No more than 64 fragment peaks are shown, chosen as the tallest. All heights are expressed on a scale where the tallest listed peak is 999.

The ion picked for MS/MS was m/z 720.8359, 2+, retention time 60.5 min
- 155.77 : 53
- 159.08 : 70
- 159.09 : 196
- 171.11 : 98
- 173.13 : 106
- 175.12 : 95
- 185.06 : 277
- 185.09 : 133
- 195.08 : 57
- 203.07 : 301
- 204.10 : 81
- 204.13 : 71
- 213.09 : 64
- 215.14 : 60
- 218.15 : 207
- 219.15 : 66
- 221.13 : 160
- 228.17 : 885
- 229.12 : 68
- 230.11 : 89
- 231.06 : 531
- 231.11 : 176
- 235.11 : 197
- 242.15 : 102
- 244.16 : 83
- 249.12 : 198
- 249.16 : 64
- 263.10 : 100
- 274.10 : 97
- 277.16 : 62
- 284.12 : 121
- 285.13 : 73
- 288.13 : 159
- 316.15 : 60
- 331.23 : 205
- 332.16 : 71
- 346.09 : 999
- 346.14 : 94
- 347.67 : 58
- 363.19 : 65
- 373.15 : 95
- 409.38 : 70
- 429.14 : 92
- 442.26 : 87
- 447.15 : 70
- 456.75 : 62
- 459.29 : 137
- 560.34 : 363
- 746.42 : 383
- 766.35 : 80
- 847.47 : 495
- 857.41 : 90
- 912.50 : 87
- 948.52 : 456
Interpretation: DDDFTTWTQLAK, 99%
PTMs: none | Molecular formula: C64H93N15O23 | Calculated mass: 1439.6569 Da | Mass error: +0.3 ppm | Intensity explained: 60% | Bonds covered: 9 of 11 | Observed mass: 1439.657 Da
Fragment ions:
346.09: b3
231.06: b2
847.47: y7
948.52: y8
746.42: y6
560.34: y5
203.07: a2
218.15: y2
331.23: y3
249.12: int(FT)
235.11: int(DF-CO)
159.09: immonium W
231.11: int(FT-H2O)
221.13: int(FT-CO)
288.13: int(TW)
459.29: y4
242.15: int(QL)
263.10: int(DF)
230.11: int(TQ)
442.26: y4-NH3

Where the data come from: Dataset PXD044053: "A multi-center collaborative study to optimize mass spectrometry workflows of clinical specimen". Organism(s): Homo sapiens. Enzymatic digestion was performed using trypsin. Which fragmentation method? HCD.